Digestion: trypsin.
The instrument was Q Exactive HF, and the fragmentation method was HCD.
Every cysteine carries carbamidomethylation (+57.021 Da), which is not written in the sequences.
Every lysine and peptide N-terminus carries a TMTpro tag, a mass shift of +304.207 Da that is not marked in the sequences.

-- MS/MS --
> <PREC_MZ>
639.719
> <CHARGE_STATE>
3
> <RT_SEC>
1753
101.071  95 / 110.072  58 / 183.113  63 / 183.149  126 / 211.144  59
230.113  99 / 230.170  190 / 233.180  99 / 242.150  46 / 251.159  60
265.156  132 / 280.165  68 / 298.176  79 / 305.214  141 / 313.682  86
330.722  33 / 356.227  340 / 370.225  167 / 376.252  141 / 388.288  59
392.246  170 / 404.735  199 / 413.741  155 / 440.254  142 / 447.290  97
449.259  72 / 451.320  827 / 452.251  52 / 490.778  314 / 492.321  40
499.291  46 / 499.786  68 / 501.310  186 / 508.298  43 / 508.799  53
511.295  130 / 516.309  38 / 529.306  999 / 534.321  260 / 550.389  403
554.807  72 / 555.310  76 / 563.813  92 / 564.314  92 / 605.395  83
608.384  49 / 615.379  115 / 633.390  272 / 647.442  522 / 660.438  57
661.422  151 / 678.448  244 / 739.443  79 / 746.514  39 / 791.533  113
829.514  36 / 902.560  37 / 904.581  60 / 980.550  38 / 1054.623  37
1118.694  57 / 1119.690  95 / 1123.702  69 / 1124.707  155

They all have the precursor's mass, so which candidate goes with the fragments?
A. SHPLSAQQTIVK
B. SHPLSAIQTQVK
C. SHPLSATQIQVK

It's C: SHPLSATQIQVK.

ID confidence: 99%
Matched peaks:
451.320	y1+
550.389	y2+
678.448	y3+
791.533	y4+
392.246	b1+
529.306	b2+
265.156	b2++
313.682	b3++
739.443	b4+
370.225	b4++
413.741	b5++
449.259	b6++
499.786	b7++
563.813	b8++
660.438	y3-H2O+
661.422	y3-NH3+
902.560	y5-NH3+
511.295	b2-H2O+
404.735	b5-H2O++
440.254	b6-H2O++
980.550	b7-H2O+
490.778	b7-H2O++
554.807	b8-H2O++
501.310	a2+
183.149	int. PL-CO
211.144	int. PL
230.113	int. TQ
242.150	int. QI
280.165	int. PLS-H2O
298.176	int. PLS
101.071	immonium Q
110.072	immonium H
305.214	cleaved tag
555.310	b8-H2O++ M+1
564.314	b8++ M+1